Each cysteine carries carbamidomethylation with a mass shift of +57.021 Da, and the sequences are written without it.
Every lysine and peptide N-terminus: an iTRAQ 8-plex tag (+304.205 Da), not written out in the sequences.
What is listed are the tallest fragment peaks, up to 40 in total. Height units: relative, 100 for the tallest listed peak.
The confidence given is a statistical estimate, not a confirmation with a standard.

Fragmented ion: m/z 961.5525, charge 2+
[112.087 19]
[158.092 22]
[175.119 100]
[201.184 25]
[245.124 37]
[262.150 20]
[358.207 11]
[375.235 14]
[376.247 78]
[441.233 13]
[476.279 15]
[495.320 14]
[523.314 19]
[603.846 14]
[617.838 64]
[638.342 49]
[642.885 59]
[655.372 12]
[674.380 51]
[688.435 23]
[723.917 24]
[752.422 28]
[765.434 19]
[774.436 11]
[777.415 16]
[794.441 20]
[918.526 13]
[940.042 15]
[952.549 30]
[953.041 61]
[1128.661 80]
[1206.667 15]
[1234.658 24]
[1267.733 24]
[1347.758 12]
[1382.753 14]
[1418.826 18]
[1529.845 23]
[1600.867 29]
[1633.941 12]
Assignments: 175.119 y1+ | 262.150 y2+ | 375.235 y3+ | 476.279 y4+ | 688.435 y6+ | 918.526 y8+ | 1128.661 y10+ | 642.885 y11++ | 376.247 b1+ | 523.314 b2+ | 638.342 b3+ | 794.441 b4+ | 1234.658 b8+ | 617.838 b8++ | 1347.758 b9+ | 674.380 b9++ | 723.917 b10++ | 774.436 b11++ | 158.092 y1-NH3+ | 245.124 y2-NH3+ | 358.207 y3-NH3+ | 1267.733 y11-NH3+ | 1382.753 y12-NH3+ | 777.415 b4-NH3+ | 1529.845 b11-H2O+ | 765.434 b11-H2O++ | 495.320 a2+ | 1206.667 a8+ | 952.549 parent-H2O++ | 953.041 parent-NH3++ | 441.233 int PITE | 112.087 immonium R-NH3
Sequence: AFDRPITELVTLSR, probability 0.99
Modifications: only the fixed ones
Molecular formula: C79[13C]7H144N23[15N]O25
Precursor error: -1.8 ppm
Matched intensity: 87%
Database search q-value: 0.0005
From protein: Uncharacterized protein (PHATRDRAFT_44488, B7FUA4)
Protein positions: 298-311
Neutral mass: 1921.090 Da

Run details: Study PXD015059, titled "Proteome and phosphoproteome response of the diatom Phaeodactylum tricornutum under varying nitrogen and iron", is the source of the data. Material from Phaeodactylum tricornutum was analysed. Recorded for this sample: material: cells. enzyme=trypsin. MS used: LTQ Orbitrap Velos.